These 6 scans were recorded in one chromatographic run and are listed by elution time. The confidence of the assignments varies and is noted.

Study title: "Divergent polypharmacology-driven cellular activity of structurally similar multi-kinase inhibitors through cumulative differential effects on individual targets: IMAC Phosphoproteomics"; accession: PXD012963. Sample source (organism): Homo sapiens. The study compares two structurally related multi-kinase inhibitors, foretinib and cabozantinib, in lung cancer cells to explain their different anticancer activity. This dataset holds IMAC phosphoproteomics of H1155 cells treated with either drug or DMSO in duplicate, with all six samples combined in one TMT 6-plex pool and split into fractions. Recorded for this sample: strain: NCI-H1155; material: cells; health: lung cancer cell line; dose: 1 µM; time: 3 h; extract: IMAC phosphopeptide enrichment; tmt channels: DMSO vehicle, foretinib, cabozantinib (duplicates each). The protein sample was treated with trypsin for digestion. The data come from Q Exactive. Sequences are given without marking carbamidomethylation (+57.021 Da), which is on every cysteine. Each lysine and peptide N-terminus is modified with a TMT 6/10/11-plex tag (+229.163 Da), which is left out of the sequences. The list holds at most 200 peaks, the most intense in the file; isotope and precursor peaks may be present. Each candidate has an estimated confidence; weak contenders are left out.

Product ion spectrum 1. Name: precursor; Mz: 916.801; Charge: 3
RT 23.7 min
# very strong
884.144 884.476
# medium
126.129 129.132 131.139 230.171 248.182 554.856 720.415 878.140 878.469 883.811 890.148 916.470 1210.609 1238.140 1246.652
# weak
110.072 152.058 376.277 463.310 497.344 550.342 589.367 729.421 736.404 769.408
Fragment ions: 376.277 y1 | 463.310 y2 | 550.342 y3 | 736.404 y5 | 1210.609 y9 | 497.344 b4(2+) | 554.856 b5(2+) | 769.408 b8(2+) | 589.367 b6-H3PO4(2+) | 720.415 b8-H3PO4(2+) | 883.811 precursor-H3PO4(3+) | 916.470 precursor(3+) | 110.072 imm(H) | 230.171 tag ion | 126.129 reporter ion | 129.132 reporter ion | 131.139 reporter ion | 884.144 precursor-H3PO4(3+) 13C | 884.476 precursor-H3PO4(3+) 13C2
Peptide matches:
  LHKRDS[Phospho]FDNCSLGESSK with an M+1 precursor, 0.98

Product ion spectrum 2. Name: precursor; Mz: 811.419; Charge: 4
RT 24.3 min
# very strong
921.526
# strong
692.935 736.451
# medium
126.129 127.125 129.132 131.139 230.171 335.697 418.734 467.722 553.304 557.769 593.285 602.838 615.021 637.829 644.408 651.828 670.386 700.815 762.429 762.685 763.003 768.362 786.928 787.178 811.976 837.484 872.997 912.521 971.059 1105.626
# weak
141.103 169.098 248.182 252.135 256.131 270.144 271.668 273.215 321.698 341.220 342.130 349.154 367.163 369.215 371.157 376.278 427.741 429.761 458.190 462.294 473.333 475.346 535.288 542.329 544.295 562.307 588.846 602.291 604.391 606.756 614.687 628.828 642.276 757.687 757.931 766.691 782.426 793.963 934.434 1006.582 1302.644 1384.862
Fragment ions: 376.278 y1 | 475.346 y2 | 604.391 y3 | 644.408 y7(2+) | 1384.862 y8 | 692.935 y8(2+) | 462.294 y8(3+) | 736.451 y9(2+) | 793.963 y10(2+) | 837.484 y11(2+) | 872.997 y12(2+) | 921.526 y13(2+) | 614.687 y13(3+) | 971.059 y14(2+) | 1006.582 y15(2+) | 1105.626 y17(2+) | 768.362 b4 | 700.815 b10(2+) | 912.521 y13-H2O(2+) | 542.329 b3-H3PO4 | 271.668 b3-H3PO4(2+) | 670.386 b4-H3PO4 | 335.697 b4-H3PO4(2+) | 934.434 b6-H3PO4 | 467.722 b6-H3PO4(2+) | 606.756 b8-H2O(2+) | 602.291 b9-H3PO4(2+) | 642.276 b9-H2O(2+) | 1302.644 b10-H3PO4 | 651.828 b10-H3PO4(2+) | 141.103 internal-PA-CO | 169.098 internal-PA | 252.135 internal-PTA-H2O | 256.131 internal-PAS | 270.144 internal-PTA | 369.215 internal-PTAV | 371.157 internal-PASD | 458.190 internal-PASDS | 230.171 tag ion | 126.129 reporter ion | 127.125 reporter ion | 129.132 reporter ion | 131.139 reporter ion | 615.021 y13(3+) 13C
Peptide matches:
  RSS[Phospho]QPS[Phospho]PTAVPASDSPPTKQEVK with an M+1 precursor, 0.50
  RS[Phospho]SQPS[Phospho]PTAVPASDSPPTKQEVK with an M+1 precursor, 0.45

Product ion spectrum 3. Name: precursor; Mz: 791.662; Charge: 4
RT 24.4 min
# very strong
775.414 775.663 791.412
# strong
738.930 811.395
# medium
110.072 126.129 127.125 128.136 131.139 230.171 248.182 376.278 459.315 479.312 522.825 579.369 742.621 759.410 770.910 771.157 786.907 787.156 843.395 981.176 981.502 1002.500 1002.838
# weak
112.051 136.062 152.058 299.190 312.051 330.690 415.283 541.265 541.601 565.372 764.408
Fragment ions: 376.278 y1 | 330.690 y3(2+) | 843.395 y11(2+) | 415.283 b3(2+) | 479.312 b4(2+) | 522.825 b5(2+) | 579.369 b6(2+) | 738.930 b9(2+) | 459.315 y2-CH4SO | 811.395 y11-CH4SO(2+) | 786.907 precursor-NH3(4+) | 110.072 imm(H) | 230.171 tag ion | 126.129 reporter ion | 127.125 reporter ion | 128.136 reporter ion | 131.139 reporter ion | 787.156 precursor-NH3(4+) 13C
Peptide matches:
  LKEQSIFGDHRDEEEETHM[Oxidation]K with an M+2 precursor, 0.90

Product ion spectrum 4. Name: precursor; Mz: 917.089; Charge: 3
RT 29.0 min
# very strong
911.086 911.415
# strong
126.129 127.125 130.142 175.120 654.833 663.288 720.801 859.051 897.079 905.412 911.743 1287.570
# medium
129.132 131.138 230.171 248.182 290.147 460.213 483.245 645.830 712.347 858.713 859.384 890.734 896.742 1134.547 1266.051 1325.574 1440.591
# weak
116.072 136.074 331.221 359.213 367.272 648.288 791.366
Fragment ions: 175.120 y1 | 290.147 y2 | 483.245 y7(2+) | 654.833 y10(2+) | 712.347 y11(2+) | 359.213 b1 | 648.288 b3 | 460.213 b5(2+) | 1325.574 b8 | 663.288 b8(2+) | 1440.591 b9 | 720.801 b9(2+) | 1287.570 b18(2+) | 645.830 y10-H2O(2+) | 331.221 a1 | 911.086 precursor-NH3(3+) | 230.171 tag ion | 126.129 reporter ion | 127.125 reporter ion | 129.132 reporter ion | 130.142 reporter ion | 131.138 reporter ion | 911.415 precursor-NH3(3+) 13C | 911.743 precursor-NH3(3+) 13C2
Peptide matches:
  ECERDYQDDTLELYNREDR with an M+1 precursor, 0.90

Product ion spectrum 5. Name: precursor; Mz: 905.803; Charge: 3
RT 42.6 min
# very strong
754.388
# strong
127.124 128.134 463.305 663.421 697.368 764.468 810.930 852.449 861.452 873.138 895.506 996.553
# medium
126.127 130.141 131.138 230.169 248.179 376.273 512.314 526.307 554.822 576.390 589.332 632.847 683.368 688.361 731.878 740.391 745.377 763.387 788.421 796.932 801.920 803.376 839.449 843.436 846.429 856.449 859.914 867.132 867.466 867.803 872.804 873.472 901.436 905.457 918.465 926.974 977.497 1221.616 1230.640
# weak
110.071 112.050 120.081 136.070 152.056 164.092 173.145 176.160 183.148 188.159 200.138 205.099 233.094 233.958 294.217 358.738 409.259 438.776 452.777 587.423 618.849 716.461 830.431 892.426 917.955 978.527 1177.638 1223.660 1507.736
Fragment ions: 376.273 y1 | 463.305 y2 | 576.390 y3 | 663.421 y4 | 764.468 y5 | 895.506 y6 | 996.553 y7 | 1223.660 y9 | 587.423 b1 | 294.217 b1(2+) | 716.461 b2 | 358.738 b2(2+) | 409.259 b3(2+) | 452.777 b4(2+) | 526.307 b5(2+) | 554.822 b6(2+) | 803.376 b10(2+) | 859.914 b11(2+) | 978.527 y7-H2O | 1177.638 b7-H3PO4 | 589.332 b7-H3PO4(2+) | 632.847 b8-H3PO4(2+) | 697.368 b9-H3PO4(2+) | 754.388 b10-H3PO4(2+) | 810.930 b11-H3PO4(2+) | 861.452 b12-H3PO4(2+) | 901.436 b12-H2O(2+) | 926.974 b13-H3PO4(2+) | 977.497 b14-H3PO4(2+) | 872.804 precursor-H3PO4(3+) | 205.099 internal-TM-CO | 233.094 internal-TM | 120.081 imm(F) | 230.169 tag ion | 126.127 reporter ion | 127.124 reporter ion | 128.134 reporter ion | 130.141 reporter ion | 131.138 reporter ion | 873.138 precursor-H3PO4(3+) 13C | 873.472 precursor-H3PO4(3+) 13C2
Peptide matches:
  KETSFGS[Phospho]SENITMTSLSK with an M+1 precursor, 0.90
  KETSFGSS[Phospho]ENITMTSLSK with an M+1 precursor, 0.05

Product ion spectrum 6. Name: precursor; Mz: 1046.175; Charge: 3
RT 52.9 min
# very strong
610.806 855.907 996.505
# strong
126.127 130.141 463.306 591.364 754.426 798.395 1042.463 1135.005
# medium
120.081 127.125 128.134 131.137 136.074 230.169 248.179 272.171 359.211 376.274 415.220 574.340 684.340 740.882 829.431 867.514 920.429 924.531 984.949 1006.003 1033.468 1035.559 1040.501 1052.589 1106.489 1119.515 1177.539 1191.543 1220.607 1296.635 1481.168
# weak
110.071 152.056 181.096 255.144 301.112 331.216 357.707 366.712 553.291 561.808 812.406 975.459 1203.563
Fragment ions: 376.274 y1 | 463.306 y2 | 591.364 y3 | 754.426 y4 | 867.514 y5 | 924.531 y6 | 1052.589 y7 | 359.211 b1 | 357.707 b4(2+) | 829.431 b5 | 415.220 b5(2+) | 553.291 b7(2+) | 1220.607 b8 | 610.806 b8(2+) | 684.340 b9(2+) | 740.882 b10(2+) | 798.395 b11(2+) | 855.907 b12(2+) | 920.429 b13(2+) | 984.949 b14(2+) | 1042.463 b15(2+) | 1106.489 b16(2+) | 1135.005 b17(2+) | 1191.543 b18(2+) | 574.340 y3-NH3 | 1035.559 y7-NH3 | 812.406 b5-NH3 | 1033.468 b15-H2O(2+) | 331.216 a1 | 301.112 internal-DQG | 120.081 imm(F) | 136.074 imm(Y) | 230.169 tag ion | 126.127 reporter ion | 127.125 reporter ion | 128.134 reporter ion | 130.141 reporter ion | 131.137 reporter ion
Peptide matches:
  EAQRDYLDFLDDEEDQGIYQSK with an M+1 precursor, 0.99